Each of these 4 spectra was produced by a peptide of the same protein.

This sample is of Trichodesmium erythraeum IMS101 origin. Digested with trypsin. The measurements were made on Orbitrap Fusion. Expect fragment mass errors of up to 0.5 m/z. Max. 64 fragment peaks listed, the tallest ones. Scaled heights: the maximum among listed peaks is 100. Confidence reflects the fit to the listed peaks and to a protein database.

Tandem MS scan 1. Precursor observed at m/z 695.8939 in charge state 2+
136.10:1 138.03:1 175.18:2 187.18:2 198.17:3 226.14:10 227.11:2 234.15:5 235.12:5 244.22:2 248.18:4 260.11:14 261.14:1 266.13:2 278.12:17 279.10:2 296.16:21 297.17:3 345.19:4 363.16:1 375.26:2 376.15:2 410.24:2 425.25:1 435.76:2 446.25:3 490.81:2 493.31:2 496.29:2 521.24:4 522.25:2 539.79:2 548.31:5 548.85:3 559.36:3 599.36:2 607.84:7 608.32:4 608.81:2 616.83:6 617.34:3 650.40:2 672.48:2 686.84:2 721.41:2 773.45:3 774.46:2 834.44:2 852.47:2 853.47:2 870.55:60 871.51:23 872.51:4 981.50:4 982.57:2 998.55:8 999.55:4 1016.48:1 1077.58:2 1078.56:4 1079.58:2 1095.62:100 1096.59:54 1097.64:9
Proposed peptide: ASHPQPTLLALSR
Probability correct: 0.99
Other candidates: none close
Peak annotations: {"y(10)": 1095.62, "y(8)": 870.55, "y(10) isotope": 1096.59, "y(8) isotope": 871.51, "b(3)": 296.16, "b(3)-18": 278.12, "y(9)": 998.55, "y(11)^2+": 616.83, "y(10)^2+": 548.31, "y(10)-17": 1078.56, "b(5)": 521.24, "y(9)-17": 981.50, "y(5)": 559.36, "y(4)": 446.25, "y(7)": 773.45, "y(10)-18": 1077.58, "y(8)-17": 853.47, "y(8)^2+": 435.76, "a(5)": 493.31, "y(1)": 175.18, "y(6)": 672.48, "y(10)-17 isotope": 1079.58, "y(9)-17 isotope": 982.57, "b(5) isotope": 522.25, "y(7) isotope": 774.46}

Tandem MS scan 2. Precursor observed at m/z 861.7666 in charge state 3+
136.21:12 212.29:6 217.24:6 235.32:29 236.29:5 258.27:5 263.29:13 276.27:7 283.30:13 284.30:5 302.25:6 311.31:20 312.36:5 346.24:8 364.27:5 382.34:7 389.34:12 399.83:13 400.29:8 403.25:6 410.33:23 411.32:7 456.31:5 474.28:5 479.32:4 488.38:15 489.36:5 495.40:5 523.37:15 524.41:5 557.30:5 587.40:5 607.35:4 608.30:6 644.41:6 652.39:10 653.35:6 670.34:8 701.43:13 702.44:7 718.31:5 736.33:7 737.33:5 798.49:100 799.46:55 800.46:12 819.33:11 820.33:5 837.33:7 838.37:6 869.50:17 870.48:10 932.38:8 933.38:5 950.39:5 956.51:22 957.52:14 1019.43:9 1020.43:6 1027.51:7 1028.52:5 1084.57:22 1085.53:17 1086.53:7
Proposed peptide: YVTDEGATLSVDTFGASAPGGVVLEK
Probability correct: 0.99
Other candidates: none close
Peak annotations: {"y(8)": 798.49, "y(8) isotope": 799.46, "y(10)": 956.51, "y(12)": 1084.57, "y(12) isotope": 1085.53, "y(9)": 869.50, "y(4)": 488.38, "y(10) isotope": 957.52, "b(2)": 263.29, "y(7)": 701.43, "y(8)^2+": 399.83, "y(3)": 389.34, "b(8)-18": 819.33, "y(9) isotope": 870.48, "b(10)-18": 1019.43, "b(3)-18": 346.24, "b(8)": 837.33, "b(7)": 736.33, "y(11)": 1027.51, "y(2)": 276.27, "y(7) isotope": 702.44, "y(6)": 644.41, "b(10)-18 isotope": 1020.43, "b(5)": 608.30, "y(5)": 587.40, "b(8)-18 isotope": 820.33, "b(9)": 950.39, "y(4) isotope": 489.36, "y(11) isotope": 1028.52, "b(3)": 364.27, "b(7)-18": 718.31, "b(4)": 479.32}

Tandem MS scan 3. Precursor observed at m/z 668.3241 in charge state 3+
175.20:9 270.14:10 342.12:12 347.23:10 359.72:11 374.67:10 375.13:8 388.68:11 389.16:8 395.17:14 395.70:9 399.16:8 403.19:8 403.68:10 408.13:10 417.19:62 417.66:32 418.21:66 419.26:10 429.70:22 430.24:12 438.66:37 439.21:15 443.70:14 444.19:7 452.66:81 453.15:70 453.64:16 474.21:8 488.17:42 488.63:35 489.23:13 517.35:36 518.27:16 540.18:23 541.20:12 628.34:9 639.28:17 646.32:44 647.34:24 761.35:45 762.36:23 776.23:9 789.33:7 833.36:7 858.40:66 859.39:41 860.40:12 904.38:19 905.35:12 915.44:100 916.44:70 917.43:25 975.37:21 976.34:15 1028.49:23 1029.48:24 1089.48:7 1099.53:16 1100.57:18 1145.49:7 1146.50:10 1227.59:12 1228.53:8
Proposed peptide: ADTHDVHGAALGPDEVAATR
Probability correct: 0.99
Other candidates: none close
Peak annotations: {"y(9)": 915.44, "b(9)^2+": 452.66, "y(9) isotope": 916.44, "y(4)": 418.21, "y(8)": 858.40, "b(8)^2+": 417.19, "y(7)": 761.35, "y(6)": 646.32, "b(10)^2+": 488.17, "y(8) isotope": 859.39, "y(5)": 517.35, "y(6) isotope": 647.34, "y(7) isotope": 762.36, "y(10)": 1028.49, "b(5)": 540.18, "y(8)^2+": 429.70, "b(10)": 975.37, "b(9)": 904.38, "b(6)": 639.28, "y(11)": 1099.53, "y(5) isotope": 518.27, "b(10) isotope": 976.34, "b(9) isotope": 905.35, "y(13)": 1227.59, "b(7)^2+": 388.68, "y(4) isotope": 419.26, "b(3)-18": 270.14, "y(3)": 347.23, "y(1)": 175.20, "y(6)-18": 628.34, "b(7)": 776.23, "y(13) isotope": 1228.53, "b(8)": 833.36, "b(12)": 1145.49}

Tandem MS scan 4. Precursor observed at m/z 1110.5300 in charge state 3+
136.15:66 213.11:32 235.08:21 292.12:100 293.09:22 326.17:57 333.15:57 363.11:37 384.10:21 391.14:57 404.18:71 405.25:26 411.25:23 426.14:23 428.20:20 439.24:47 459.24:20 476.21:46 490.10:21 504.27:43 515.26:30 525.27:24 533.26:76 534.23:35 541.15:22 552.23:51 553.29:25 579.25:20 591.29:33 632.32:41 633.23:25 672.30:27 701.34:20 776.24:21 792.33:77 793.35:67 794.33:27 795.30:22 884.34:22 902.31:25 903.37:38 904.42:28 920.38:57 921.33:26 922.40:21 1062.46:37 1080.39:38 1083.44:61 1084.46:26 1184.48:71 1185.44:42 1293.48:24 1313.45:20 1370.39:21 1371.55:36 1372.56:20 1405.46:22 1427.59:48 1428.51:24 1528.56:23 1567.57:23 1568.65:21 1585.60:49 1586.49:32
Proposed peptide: GAYVLSDSEGTPDIILIGTGGETYQC[Carbamidomethyl]VEAGEK
Probability correct: 0.99
Other candidates: none close
Peak annotations: {"b(3)": 292.12, "y(7)": 792.33, "y(5)": 533.26, "y(10)": 1184.48, "y(4)": 404.18, "imm Y": 136.15, "y(9)": 1083.44, "y(8)": 920.38, "y(3)": 333.15, "b(4)": 391.14, "y(15)": 1585.60, "y(13)": 1427.59, "b(5)": 504.27, "y(10) isotope": 1185.44, "y(6)": 632.32, "y(8)-17": 903.37, "b(11)": 1080.39, "b(11)-18": 1062.46, "y(5) isotope": 534.23, "b(6)": 591.29, "y(15) isotope": 1586.49, "y(5)-18": 515.26, "y(9) isotope": 1084.46, "y(8) isotope": 921.33, "y(4) isotope": 405.25, "y(8)-18": 902.31, "y(13) isotope": 1428.51, "y(15)-18": 1567.57, "y(14)": 1528.56, "y(26)^2+": 1370.39, "y(11)": 1313.45}

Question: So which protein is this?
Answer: Transketolase (Tery_0450, Q119B5).

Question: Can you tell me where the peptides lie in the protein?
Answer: ADTHDVHGAALGPDEVAATR (262-281), ASHPQPTLLALSR (518-530), GAYVLSDSEGTPDIILIGTGGETYQCVEAGEK (547-578), YVTDEGATLSVDTFGASAPGGVVLEK (630-655).

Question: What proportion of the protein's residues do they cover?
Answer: 91 of 672 residues (14%).